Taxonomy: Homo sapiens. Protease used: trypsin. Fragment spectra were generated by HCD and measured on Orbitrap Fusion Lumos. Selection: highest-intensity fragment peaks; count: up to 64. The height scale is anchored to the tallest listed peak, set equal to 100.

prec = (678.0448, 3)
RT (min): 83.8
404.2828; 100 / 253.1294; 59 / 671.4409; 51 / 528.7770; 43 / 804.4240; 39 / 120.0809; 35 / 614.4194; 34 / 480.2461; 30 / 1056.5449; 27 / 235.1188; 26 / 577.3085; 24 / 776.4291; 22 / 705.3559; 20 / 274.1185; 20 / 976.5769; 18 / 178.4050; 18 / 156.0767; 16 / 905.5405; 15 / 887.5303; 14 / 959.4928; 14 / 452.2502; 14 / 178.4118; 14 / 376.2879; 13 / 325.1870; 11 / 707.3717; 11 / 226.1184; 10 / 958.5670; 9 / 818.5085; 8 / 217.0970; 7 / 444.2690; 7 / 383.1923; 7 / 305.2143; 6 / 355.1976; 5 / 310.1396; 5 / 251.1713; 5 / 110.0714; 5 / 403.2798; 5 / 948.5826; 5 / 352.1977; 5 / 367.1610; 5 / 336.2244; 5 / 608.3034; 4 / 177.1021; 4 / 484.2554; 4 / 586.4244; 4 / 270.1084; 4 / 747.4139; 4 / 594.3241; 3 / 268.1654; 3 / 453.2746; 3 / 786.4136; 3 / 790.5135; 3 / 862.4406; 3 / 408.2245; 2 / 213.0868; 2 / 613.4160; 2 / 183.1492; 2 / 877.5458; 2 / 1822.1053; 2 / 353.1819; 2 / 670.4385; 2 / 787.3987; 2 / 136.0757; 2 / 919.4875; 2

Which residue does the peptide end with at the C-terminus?
H, histidine.

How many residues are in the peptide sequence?
It has 17 residues.

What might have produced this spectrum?
(+304.21)-VPLGFSAPPDGLPQVPH
Probability correct: 99%

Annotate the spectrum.
156.0767 y(1), 253.1294 y(2), 352.1977 y(3), 577.3085 y(5), 747.4139 y(7), 862.4406 y(8), 959.4928 y(9), 480.2461 y(9) 2+, 1056.5449 y(10), 528.7770 y(10) 2+, 404.2828 b(1), 614.4194 b(3), 671.4409 b(4), 818.5085 b(5), 905.5405 b(6), 976.5769 b(7), 235.1188 y(2)-H2O, 887.5303 b(6)-H2O, 958.5670 b(7)-H2O, 376.2879 a(1), 586.4244 a(3), 790.5135 a(5), 877.5458 a(6), 948.5826 a(7), 213.0868 int(PD), 226.1184 int(PQ), 268.1654 int(PLG), 270.1084 int(PDG), 310.1396 int(PPD), 325.1870 int(PQV), 353.1819 int(SAPP), 367.1610 int(PPDG), 383.1923 int(PDGL), 608.3034 int(PDGLPQ), 110.0714 imm. H, 120.0809 imm. F, 305.2143 intact tag

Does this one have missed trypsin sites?
There are none.